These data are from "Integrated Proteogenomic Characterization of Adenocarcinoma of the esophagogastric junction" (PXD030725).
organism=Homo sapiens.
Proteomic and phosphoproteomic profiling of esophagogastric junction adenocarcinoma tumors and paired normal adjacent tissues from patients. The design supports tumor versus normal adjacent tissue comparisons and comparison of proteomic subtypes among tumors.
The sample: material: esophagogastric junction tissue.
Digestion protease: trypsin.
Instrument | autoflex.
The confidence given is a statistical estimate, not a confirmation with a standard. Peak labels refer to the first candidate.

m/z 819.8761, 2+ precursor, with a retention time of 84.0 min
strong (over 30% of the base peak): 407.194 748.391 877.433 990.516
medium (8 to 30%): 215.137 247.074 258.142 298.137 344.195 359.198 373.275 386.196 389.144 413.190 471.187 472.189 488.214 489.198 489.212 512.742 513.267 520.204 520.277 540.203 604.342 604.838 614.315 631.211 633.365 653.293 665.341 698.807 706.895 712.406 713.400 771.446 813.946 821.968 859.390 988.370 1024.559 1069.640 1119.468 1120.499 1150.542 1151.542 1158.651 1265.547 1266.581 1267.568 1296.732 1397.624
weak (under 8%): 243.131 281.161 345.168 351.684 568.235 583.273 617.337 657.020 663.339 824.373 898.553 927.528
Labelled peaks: 407.19 is y3; 520.28 is y4; 633.37 is y5; 748.39 is y6; 877.43 is y7; 990.52 is y8; 1150.54 is y9; 1265.55 is y10; 698.81 is y11^2; 243.13 is b2; 489.20 is b4; 1119.47 is b9; 258.14 is y2-H2O; 471.19 is b4-H2O; 631.21 is b5-H2O; 988.37 is b8-H2O; 215.14 is a2; 247.07 is internal MD; 389.14 is internal DC[+57.0215]I
Peptide call: ELMDC[+57.0215]IEDLLMEK (confident)
Modified residues: carbamidomethylation on C5
Elemental formula: C68H115N15O25S3
Bonds covered: 9 of 12
Taxon: Homo sapiens
Precursor neutral mass: 1637.738 Da
Order not shown by the fragments: E1-L2, M11-K13